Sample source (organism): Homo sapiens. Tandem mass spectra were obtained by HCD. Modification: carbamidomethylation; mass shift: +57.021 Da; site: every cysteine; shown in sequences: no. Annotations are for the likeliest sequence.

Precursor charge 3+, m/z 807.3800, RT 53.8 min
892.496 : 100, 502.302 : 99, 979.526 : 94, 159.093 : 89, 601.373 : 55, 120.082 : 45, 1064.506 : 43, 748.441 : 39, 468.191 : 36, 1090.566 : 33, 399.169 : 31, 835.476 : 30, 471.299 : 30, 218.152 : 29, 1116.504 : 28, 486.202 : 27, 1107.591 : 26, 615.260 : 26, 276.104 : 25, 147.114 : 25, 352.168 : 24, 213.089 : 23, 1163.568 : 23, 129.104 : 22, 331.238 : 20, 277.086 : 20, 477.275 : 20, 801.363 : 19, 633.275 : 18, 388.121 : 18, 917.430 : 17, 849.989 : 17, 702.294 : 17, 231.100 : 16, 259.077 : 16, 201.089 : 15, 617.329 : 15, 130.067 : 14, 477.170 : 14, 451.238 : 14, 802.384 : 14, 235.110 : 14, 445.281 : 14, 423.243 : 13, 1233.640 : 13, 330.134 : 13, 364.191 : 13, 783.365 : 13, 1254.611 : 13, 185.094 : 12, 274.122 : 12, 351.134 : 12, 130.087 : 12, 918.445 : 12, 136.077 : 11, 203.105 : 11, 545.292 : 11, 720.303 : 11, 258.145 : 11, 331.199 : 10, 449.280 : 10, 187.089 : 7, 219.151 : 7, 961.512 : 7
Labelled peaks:
- 147.114: y1 +K
- 218.152: y2 +A
- 331.238: y3 +L
- 445.281: y4 +N
- 502.302: y5 +G
- 601.373: y6 +V
- 748.441: y7 +F
- 835.476: y8 +S
- 892.496: y9 +G
- 979.526: y10 +S
- 1107.591: y11 +Q
- 231.100: b2 +ET
- 129.104: y1-H2O
- 130.087: y1-NH3
- 961.512: y10-H2O
- 1090.566: y11-NH3
- 545.292: y11-H2O++
- 213.089: b2-H2O
- 399.169: b3-H2O
- 486.202: b4-H2O
- 633.275: b5-H2O
- 720.303: b6-H2O
- 203.105: a2
- 201.089: int AE
- 235.110: int SF
- 258.145: int SVA
- 259.077: int EM[Oxidation]-H2O
- 274.122: int WS
- 276.104: int M[Oxidation]Q
- 277.086: int EM[Oxidation]
- 330.134: int AEE
- 477.170: int AEEM[Oxidation]
- 120.082: imm. F
- 159.093: imm. W
Hits:
1) ETWSFSVAEEM[Oxidation]QSGSFVGNLAK 0.99
Formula: C106H158N26O37S; Calculated mass: 2419.1002 Da; Explained intensity: 66%; Cleavages seen: 12 of 21; Protein match: Protocadherin beta-11 (PCDHB11, Q9Y5F2); Taxon: Homo sapiens